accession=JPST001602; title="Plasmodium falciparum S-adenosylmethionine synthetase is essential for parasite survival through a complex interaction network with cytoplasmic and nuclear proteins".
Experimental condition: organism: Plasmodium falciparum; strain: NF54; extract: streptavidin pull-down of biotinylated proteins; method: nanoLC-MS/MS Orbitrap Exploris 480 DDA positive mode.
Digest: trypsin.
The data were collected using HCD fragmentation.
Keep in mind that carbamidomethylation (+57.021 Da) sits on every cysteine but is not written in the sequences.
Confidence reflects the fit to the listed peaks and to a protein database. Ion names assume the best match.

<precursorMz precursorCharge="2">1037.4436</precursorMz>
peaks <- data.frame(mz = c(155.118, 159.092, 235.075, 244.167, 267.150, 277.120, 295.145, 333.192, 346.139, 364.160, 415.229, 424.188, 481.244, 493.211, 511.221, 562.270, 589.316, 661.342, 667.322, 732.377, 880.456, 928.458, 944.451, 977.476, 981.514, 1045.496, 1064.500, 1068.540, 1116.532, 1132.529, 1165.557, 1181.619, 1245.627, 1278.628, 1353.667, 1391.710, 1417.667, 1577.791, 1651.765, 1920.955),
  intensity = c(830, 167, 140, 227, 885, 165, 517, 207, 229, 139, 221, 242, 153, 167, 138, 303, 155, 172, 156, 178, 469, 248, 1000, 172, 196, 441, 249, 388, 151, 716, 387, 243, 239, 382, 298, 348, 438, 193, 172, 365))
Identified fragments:
mz,ion
235.08,b2
Call: SM[Oxidation]AFDEDYFGLEYDLSR (prob. 60%)